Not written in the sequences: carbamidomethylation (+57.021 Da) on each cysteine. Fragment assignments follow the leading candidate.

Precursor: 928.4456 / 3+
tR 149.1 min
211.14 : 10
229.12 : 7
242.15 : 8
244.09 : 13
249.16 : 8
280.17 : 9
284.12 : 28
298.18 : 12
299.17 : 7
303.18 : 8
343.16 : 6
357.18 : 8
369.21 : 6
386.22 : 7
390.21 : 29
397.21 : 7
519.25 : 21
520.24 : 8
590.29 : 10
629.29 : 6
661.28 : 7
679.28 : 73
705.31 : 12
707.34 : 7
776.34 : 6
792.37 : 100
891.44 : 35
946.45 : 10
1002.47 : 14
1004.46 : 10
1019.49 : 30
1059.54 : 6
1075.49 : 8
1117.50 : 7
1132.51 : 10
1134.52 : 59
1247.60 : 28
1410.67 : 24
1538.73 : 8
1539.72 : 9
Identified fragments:
mz,ion
303.18,y2
390.21,y3
519.25,y4
679.28,y5
792.37,y6
891.44,y7
1019.49,y8
1134.52,y9
1247.60,y10
1410.67,y11
1538.73,y12
284.12,b3
397.21,b4
776.34,b7
1004.46,b9
1075.49,b10
1132.51,b11
661.28,y5-H2O
1002.47,y8-NH3
1117.50,y9-NH3
629.29,b6-H2O
369.21,a4
211.14,int(PI)
229.12,int(DL)
242.15,int(LQ)
244.09,int(DQ)
280.17,int(PIS-H2O)
298.18,int(PIS)
299.17,int(GLQ)
343.16,int(DQV)
357.18,int(LDQ)
520.24,int(QYLD)
590.29,int(PISYE)
705.31,int(PISYED)
Top candidate: DAPISYEDLAGLQYLDQVLCESQR
Chance of being right: 99%
Formula: C120H187N31O43S
Calculated mass: 2782.3120 Da
Share of listed intensity explained: 93%
Cleavages seen: 17 of 23
Protein match: unspecific monooxygenase (LOC127373922, A0A8C4EJG5)
Residues: 342-365
Measured neutral mass: 2782.315 Da
Order taken from the database: D1-P3, S5-E7, D8-L9, Q23-R24

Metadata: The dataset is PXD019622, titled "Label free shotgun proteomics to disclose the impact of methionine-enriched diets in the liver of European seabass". Taxonomy: Dicentrarchus labrax. Experimental condition: material: liver; time: 85 days of feeding. Digestion of the proteins employed trypsin. Note that the instrument was Q Exactive.